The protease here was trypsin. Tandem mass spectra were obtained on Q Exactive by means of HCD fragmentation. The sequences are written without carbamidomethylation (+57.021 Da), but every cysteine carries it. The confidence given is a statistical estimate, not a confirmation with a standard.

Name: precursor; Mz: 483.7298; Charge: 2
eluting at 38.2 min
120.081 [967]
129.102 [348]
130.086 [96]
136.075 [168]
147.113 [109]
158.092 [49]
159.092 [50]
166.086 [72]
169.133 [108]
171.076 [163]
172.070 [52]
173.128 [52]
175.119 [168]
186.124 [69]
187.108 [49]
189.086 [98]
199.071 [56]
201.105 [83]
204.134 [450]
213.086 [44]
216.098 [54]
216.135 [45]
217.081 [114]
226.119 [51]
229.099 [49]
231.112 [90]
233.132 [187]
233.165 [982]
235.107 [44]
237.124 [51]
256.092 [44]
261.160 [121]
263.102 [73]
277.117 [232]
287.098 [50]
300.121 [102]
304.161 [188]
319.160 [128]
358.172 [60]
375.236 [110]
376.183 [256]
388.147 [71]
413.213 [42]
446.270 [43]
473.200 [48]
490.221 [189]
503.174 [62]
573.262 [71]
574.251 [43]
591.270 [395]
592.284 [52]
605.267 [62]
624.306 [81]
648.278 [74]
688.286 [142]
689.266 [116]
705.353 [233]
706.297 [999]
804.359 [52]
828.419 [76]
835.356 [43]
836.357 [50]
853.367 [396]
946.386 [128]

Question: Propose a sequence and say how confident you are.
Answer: IFDTNGDGK
Confidence: 0.99
Not ruled out: none

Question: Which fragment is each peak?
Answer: 706.297 y7; 233.165 a2; 120.081 immonium F; 204.134 y2; 853.367 y8; 591.270 b5; 129.102 y1-H2O; 376.183 b3; 490.221 y5; 688.286 y7-H2O; 319.160 y3; 261.160 b2; 689.266 y7-NH3; 217.081 internal DT; 147.113 y1; 189.086 internal DT-CO; 130.086 y1-NH3; 263.102 internal FD; 573.262 b5-H2O; 388.147 internal DTNG; 186.124 y2-H2O; 358.172 b3-H2O; 199.071 internal DT-H2O; 216.098 internal TN; 172.070 internal NG; 287.098 internal NGD; 187.108 y2-NH3; 473.200 y5-NH3; 235.107 internal FD-CO; 574.251 b5-NH3; 835.356 y8-H2O

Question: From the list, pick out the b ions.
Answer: b2, b3 and b5.

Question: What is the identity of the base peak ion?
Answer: The ion observed at m/z 706.297 is y7. It represents the last 7 residues (DTNGDGK), charge 1+.